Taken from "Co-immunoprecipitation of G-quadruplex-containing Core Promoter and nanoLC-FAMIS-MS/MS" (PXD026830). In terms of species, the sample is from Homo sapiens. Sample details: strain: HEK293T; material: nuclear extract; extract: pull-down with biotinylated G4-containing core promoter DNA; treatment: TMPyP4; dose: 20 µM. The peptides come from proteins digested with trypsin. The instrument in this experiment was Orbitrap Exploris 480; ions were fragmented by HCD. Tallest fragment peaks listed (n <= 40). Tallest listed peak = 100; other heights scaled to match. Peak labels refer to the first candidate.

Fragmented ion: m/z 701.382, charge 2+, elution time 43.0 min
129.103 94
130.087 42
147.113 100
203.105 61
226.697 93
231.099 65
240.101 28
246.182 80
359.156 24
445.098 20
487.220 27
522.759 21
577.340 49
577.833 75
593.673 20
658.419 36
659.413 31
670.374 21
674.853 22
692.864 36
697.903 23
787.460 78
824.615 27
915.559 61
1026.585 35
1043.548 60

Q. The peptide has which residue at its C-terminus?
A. K = lysine.

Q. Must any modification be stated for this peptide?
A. The answer is no.

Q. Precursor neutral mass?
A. The m/z less the proton mass (1.00728), all multiplied by 2, is 1400.749 Da.

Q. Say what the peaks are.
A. y1 (147.113), y2 (246.182), y6 (658.419), y7 (787.460), y8 (915.559), b2 (231.099), b3 (359.156), b4 (487.220), y1-H2O (129.103), y1-NH3 (130.087), y9-NH3 (1026.585), y10-H2O++ (577.340), y10-NH3++ (577.833), a2 (203.105), p-NH3++ (692.864)

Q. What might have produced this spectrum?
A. {"TEQQKEGLEIVK": "99%"}

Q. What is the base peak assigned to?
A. It is y1 at m/z 147.113: the last residue (K), charge 1+.